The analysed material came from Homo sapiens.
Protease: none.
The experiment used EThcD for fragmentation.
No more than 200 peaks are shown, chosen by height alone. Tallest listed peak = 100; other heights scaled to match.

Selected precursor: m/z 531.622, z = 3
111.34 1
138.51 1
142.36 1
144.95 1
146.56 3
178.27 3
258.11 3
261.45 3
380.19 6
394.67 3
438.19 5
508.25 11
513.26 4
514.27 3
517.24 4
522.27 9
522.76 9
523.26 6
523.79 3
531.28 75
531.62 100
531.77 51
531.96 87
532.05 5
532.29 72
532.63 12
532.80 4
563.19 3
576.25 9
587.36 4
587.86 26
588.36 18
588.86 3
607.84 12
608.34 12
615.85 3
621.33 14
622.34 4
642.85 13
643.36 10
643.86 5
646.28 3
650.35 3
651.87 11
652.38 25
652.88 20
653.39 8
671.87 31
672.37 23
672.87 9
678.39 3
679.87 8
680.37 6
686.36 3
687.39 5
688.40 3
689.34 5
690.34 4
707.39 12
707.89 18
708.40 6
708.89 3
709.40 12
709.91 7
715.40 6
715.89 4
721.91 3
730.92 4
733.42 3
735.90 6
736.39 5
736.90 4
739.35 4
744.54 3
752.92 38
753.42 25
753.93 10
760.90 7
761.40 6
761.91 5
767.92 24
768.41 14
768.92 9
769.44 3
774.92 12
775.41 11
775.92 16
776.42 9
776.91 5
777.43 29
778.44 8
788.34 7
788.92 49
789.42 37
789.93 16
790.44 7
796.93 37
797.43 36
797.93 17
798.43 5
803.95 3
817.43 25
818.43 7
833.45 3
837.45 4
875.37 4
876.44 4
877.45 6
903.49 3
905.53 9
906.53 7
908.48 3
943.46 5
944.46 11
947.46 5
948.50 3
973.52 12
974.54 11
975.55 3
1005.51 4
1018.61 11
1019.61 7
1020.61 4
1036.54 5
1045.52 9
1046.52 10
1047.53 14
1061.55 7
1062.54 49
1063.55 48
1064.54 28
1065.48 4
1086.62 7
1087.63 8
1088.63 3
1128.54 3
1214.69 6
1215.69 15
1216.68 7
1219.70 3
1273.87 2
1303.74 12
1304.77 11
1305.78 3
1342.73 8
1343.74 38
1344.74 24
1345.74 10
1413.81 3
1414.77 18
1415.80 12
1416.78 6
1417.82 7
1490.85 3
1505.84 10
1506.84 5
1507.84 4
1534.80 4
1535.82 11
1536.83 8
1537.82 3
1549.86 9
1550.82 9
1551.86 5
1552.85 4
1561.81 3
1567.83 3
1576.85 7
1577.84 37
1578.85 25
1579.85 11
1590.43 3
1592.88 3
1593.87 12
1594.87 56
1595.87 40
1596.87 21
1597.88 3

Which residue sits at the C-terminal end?
S, that is, serine.

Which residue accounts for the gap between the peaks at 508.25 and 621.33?
The two peaks differ by 113.08; this matches leucine or isoleucine (L/I), residue mass 113.08.

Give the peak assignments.
m/z 833.45: y7
m/z 615.85: y10++ +QLR
m/z 679.87: y11++ +Q
m/z 715.40: y12++ +A
m/z 576.25: z5
m/z 689.34: z6 +L
m/z 817.43: z7 +K
m/z 973.52: z8 +R
m/z 1086.62: z9 +L
m/z 1214.69: z10 +Q
m/z 607.84: z10++
m/z 1342.73: z11 +Q
m/z 671.87: z11++
m/z 707.39: z12++ +A
m/z 380.19: c3 +YAQ
m/z 508.25: c4 +Q
m/z 621.33: c5 +L
m/z 905.53: c7 +RK
m/z 1018.61: c8 +L
m/z 587.86: c9++ +R
m/z 1303.74: c10 +E
m/z 652.38: c10++
m/z 1417.82: c11 +N
m/z 709.40: c11++
m/z 752.92: c12++ +S
m/z 690.34: z6+H
m/z 974.54: z8+H
m/z 1087.63: z9+H
m/z 1215.69: z10+H
m/z 1343.74: z11+H
m/z 1414.77: z12+H
m/z 735.90: b12-NH3++
m/z 1416.78: c11-H
m/z 531.62: p+++
m/z 796.93: p++
m/z 531.96: p+++ isotope
m/z 532.29: p+++ 2nd isotope
m/z 532.63: p+++ 3rd isotope
m/z 588.36: c9++ isotope
m/z 588.86: c9++ 2nd isotope
m/z 608.34: z10++ isotope
m/z 622.34: c5 isotope
m/z 652.88: c10++ isotope
m/z 653.39: c10++ 2nd isotope
m/z 672.37: z11++ isotope
m/z 672.87: z11++ 2nd isotope
m/z 680.37: y11++ isotope
m/z 707.89: z12++ isotope
m/z 708.40: z12++ 2nd isotope
m/z 736.39: b12-NH3++ isotope
m/z 736.90: b12-NH3++ 2nd isotope
m/z 753.42: c12++ isotope
m/z 753.93: c12++ 2nd isotope
m/z 797.43: p++ isotope
m/z 797.93: p++ 2nd isotope
m/z 906.53: c7 isotope
m/z 975.55: z8+H isotope
m/z 1019.61: c8 isotope
m/z 1020.61: c8 2nd isotope
m/z 1088.63: z9+H isotope
m/z 1216.68: z10+H isotope
m/z 1344.74: z11+H isotope
m/z 1345.74: z11+H 2nd isotope

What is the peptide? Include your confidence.
#1 YAQQLRKLRENSS: almost certain, 99%

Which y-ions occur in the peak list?
y7, y10, y11 and y12.

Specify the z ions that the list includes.
z5, z6, z7, z8, z9, z10, z11 and z12.

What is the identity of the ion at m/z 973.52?
What appears at m/z 973.52 is z8, namely the last 8 residues (RKLRENSS), charge 1+.